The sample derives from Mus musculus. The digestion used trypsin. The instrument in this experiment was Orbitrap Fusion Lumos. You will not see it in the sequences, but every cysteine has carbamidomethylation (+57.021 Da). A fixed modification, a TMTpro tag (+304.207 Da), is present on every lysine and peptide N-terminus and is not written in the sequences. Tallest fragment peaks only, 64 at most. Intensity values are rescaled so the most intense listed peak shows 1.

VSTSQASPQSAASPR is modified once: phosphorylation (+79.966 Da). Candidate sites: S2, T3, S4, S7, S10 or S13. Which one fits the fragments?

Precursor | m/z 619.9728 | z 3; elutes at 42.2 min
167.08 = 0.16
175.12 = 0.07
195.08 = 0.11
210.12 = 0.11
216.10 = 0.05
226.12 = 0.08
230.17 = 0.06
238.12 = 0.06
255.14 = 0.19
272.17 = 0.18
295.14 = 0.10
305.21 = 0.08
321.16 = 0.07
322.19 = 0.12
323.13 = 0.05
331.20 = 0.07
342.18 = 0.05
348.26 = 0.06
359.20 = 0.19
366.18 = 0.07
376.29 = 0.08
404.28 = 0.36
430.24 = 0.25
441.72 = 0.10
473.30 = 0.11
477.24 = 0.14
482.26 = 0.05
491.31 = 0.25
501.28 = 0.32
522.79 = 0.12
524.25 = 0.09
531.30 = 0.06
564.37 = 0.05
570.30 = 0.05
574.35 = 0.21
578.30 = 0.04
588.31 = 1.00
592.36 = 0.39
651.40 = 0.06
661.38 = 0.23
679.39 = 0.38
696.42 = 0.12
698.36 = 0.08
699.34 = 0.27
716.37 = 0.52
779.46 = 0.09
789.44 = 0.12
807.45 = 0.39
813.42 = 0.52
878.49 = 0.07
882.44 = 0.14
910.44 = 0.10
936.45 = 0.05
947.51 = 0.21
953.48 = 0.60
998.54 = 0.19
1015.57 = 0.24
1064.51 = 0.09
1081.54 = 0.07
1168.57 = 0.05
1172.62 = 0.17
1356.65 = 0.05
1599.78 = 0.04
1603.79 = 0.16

The residue carrying it is S7: VSTSQAS(ph)PQSAASPR. Modification at S7 explains b4 at 679.39, b5 at 807.45 and b6 at 878.49; modification at S4 does not. Looking at y6 at 588.31, y7 at 716.37 and y8 at 813.42, the match is with S7, not with S10. The modification must be on S7, not on T3, to fit b3 at 592.36, b4 at 679.39 and b5 at 807.45.

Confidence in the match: 99%
Matched peaks: 175.12 = y1, 216.10 = SQ internal, 226.12 = PQ internal, 255.14 = y2-NH3, 272.17 = y2, 305.21 = intact tag, 342.18 = y3-NH3, 359.20 = y3, 376.29 = a1, 404.28 = b1, 430.24 = y4, 441.72 = y9-H3PO4++, 473.30 = b2-H2O, 477.24 = y10-H3PO4++, 491.31 = b2, 501.28 = y5, 564.37 = a3, 570.30 = y6-H2O, 574.35 = b3-H2O, 588.31 = y6, 592.36 = b3, 651.40 = a4, 661.38 = b4-H2O, 679.39 = b4, 698.36 = y7-H2O, 699.34 = y7-NH3, 716.37 = y7, 779.46 = a5, 789.44 = b5-H2O, 807.45 = b5, 813.42 = y8, 878.49 = b6, 882.44 = y9-H3PO4, 947.51 = b7-H3PO4, 953.48 = y10-H3PO4, 1081.54 = y11-H3PO4, 1168.57 = y12-H3PO4, 1172.62 = b9-H3PO4, 1356.65 = y14-H3PO4